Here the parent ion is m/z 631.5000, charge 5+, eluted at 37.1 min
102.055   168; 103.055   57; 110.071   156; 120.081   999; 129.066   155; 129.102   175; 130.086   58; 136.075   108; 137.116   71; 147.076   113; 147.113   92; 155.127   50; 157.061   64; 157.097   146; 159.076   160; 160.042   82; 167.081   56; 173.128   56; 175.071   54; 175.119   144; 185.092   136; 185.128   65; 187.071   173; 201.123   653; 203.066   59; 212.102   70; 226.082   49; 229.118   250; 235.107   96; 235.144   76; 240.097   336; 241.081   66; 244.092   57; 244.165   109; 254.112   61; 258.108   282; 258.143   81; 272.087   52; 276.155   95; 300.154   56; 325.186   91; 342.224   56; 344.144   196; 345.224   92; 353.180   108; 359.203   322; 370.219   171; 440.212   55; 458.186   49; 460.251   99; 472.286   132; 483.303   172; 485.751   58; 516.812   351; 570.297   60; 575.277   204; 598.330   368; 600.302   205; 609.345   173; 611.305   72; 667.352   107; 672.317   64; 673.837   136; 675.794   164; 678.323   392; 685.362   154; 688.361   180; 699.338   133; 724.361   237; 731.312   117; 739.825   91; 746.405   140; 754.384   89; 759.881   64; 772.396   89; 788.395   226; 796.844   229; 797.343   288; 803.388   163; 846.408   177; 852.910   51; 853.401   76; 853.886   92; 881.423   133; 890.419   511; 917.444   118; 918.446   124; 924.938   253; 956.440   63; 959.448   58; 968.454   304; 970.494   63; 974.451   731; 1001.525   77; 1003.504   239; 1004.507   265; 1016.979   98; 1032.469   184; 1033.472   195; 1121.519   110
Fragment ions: y1 +R 175.119, y3 +PS 359.203, y4 +L 472.286, y5 +H 609.345, y6 +H 746.405, y8 +SH 970.494, y8 2+ 485.751, y10 2+ +TQ 600.302, y11 2+ +F 673.837, y12 2+ +T 724.361, y13 2+ +A 759.881, y14 2+ +G 788.395, y15 2+ +E 852.910, y16 2+ +G 881.423, y17 2+ +S 924.938, y18 2+ +S 968.454, y19 2+ +P 1016.979, y19 3+ 678.323, b3 +RNV 370.219, b4 +L 483.303, b5 +D 598.330, b6 +S 685.362, b7 +S 772.396, b9 +SD 974.451, b10 +F 1121.519, b17 2+ 853.886, y18-H2O 2+ 959.448, b6-H2O 667.352, b7-H2O 754.384, b9-H2O 956.440, a3 342.224, internal-GA 129.066, internal-SS-CO 147.076, internal-SS-H2O 157.061, internal-PS-CO 157.097, internal-GE-CO 159.076, internal-PS-H2O 167.081, internal-SS 175.071, internal-PS 185.092, internal-GE 187.071, internal-LD-CO 201.123, internal-DS 203.066, internal-GEG-H2O 226.082, internal-LD 229.118, internal-EGA-H2O 240.097, internal-GEG 244.092, internal-EGA 258.108, internal-PSSGE 458.186, imm(E) 102.055, imm(H) 110.071, imm(F) 120.081
Best match: RNVLDSSSDFPSSGEGATFTQSHHHLPSR
Estimated probability: 0.99
PTMs: none | Formula: C133H201N43O47 | Error: -0.8 ppm | Intensity explained: 60% | Backbone bonds with an ion: 22 of 28 | Protein match: Calmodulin-regulated spectrin-associated protein 2 (CAMSAP2, Q08AD1) | Residues: 369-397 | Stretches of unproven order: R1-V3, S8-D9, T20-Q21, S22-H23, P27-S28

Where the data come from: organism=Homo sapiens. Sample conditions: strain: HEK293; material: cells; extract: total proteome; method: SILAC labelling; fraction: 05. Enzyme: trypsin. The peptide ions were fragmented by HCD.